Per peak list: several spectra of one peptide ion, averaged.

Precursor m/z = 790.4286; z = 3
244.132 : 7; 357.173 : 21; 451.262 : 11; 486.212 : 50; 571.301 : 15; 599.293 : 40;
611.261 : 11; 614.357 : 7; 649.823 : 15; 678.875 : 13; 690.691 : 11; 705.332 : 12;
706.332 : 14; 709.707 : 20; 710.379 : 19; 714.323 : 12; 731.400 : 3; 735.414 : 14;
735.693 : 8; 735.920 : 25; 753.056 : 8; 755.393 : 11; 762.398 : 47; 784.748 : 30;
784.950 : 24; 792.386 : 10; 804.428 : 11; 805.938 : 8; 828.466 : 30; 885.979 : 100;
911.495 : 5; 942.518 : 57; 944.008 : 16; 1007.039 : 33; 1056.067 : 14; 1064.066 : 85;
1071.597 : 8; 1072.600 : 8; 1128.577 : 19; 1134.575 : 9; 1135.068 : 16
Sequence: IENEIDSVLERPIVPVDLYR, 99%
Modifications: none
Formula: C106H173N27O34
Theoretical neutral mass: 2368.2638 Da
Intensity explained: 79%
Order not shown by the fragments: P12-V14, P15-D17, L18-R20
Peak identities:
244.132 : 7 [?]; 357.173 : 21 [b3]; 451.262 : 11 [y3]; 486.212 : 50 [b4]; 571.301 : 15 [a5]; 599.293 : 40 [b5];
611.261 : 11 [?]; 614.357 : 7 [y10(2+)]; 649.823 : 15 [b11(2+)]; 678.875 : 13 [y11(2+)]; 690.691 : 11 [?]; 705.332 : 12 [?];
706.332 : 14 [?]; 709.707 : 20 [y18(3+)]; 710.379 : 19 [?]; 714.323 : 12 [b6]; 731.400 : 3 [?]; 735.414 : 14 [y12(2+)];
735.693 : 8 [?]; 735.920 : 25 [y12(2+)+i]; 753.056 : 8 [?]; 755.393 : 11 [?]; 762.398 : 47 [y6]; 784.748 : 30 [prec-NH3(3+)];
784.950 : 24 [y13(2+)]; 792.386 : 10 [?]; 804.428 : 11 [b14(2+)]; 805.938 : 8 [?]; 828.466 : 30 [y14(2+)]; 885.979 : 100 [y15(2+)];
911.495 : 5 [?]; 942.518 : 57 [y16(2+)]; 944.008 : 16 [?]; 1007.039 : 33 [y17(2+)]; 1056.067 : 14 [?]; 1064.066 : 85 [y18(2+)];
1071.597 : 8 [y9]; 1072.600 : 8 [y9+i]; 1128.577 : 19 [y19(2+)]; 1134.575 : 9 [?]; 1135.068 : 16 [?]

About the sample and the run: Taxon: Zea mays. MS/MS fragmentation: CID.